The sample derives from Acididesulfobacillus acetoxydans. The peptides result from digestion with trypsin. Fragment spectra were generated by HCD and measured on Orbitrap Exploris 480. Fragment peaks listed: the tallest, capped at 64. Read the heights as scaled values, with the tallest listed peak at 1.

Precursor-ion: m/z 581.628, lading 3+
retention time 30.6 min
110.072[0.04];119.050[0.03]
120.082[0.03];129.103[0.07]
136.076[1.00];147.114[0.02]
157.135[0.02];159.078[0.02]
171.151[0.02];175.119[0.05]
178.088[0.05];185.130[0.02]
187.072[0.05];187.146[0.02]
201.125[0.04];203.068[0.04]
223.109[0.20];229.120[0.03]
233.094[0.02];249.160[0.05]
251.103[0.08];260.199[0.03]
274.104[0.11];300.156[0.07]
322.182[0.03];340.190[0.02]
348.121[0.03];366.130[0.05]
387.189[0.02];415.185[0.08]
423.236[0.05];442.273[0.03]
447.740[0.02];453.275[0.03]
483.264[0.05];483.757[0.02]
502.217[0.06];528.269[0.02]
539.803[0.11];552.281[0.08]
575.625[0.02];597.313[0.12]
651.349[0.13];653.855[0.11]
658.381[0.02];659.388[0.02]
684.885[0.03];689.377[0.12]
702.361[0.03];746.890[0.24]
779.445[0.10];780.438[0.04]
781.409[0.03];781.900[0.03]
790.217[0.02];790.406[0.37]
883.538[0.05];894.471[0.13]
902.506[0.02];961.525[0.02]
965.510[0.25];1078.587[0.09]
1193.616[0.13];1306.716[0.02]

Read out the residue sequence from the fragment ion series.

Taking the precursor at m/z 581.628 with its charge of 3+, we get a neutral mass of 1741.862 Da.

The y ions, taken from the C-terminus, build up from water plus a proton (19.018):
y1 175.119: +156.101 = R
y3 423.236: +248.117 = possibly F + T
y4 552.281: +129.045 = E
y5 651.349: +99.068 = V
y6 779.445: +128.096 = K
y7 894.471: +115.026 = D
y8 965.510: +71.039 = A
y9 1078.587: +113.077 = L/I
y10 1193.616: +115.029 = D
y11 1306.716: +113.100 = L/I
Last y ion to MH+: 436.15 = a stretch of undetermined residues

Take a proton (1.007) as the start and read the b series from the N-terminus:
b2 251.103: +250.096 = possibly C + F, or S + Y
b3 366.130: +115.027 = D

Joining the ladders at b 366.130 and y 1306.716: 71.03 = A

Reading, N- to C-terminus: [250.096]DALDLADKVE[248.117]R (unresolved stretches are given as masses). Mass does not tell L from I, so L stands for either.

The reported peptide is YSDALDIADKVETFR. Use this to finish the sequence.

250.096: YS, 250.095 by calculation
248.117: TF, 248.116 by calculation
Its calculated mass is 1741.852 Da, and the precursor gives 1741.862.

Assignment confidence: 0.99
Marked peaks: 120.082 F immonium, 136.076 Y immonium, 157.135 AL-CO internal, 159.078 DA-CO internal, 175.119 y1, 185.130 AL internal, 187.072 DA internal, 201.125 LD-CO internal, 203.068 SD internal, 223.109 a2, 229.120 LD internal, 233.094 b2-H2O, 251.103 b2, 274.104 SDA internal, 300.156 DAL internal, 348.121 b3-H2O, 366.130 b3, 387.189 SDAL internal, 415.185 DALD internal, 423.236 y3, 447.740 y7^2+, 483.264 y8^2+, 539.803 y9^2+, 552.281 y4, 575.625 precursor-H2O^3+, 597.313 y10^2+, 651.349 y5, 653.855 y11^2+, 689.377 y12^2+, 746.890 y13^2+, 779.445 y6, 781.409 y14-H2O^2+, 781.900 y14-NH3^2+, 790.406 y14^2+, 894.471 y7, 965.510 y8, 1078.587 y9, 1193.616 y10, 1306.716 y11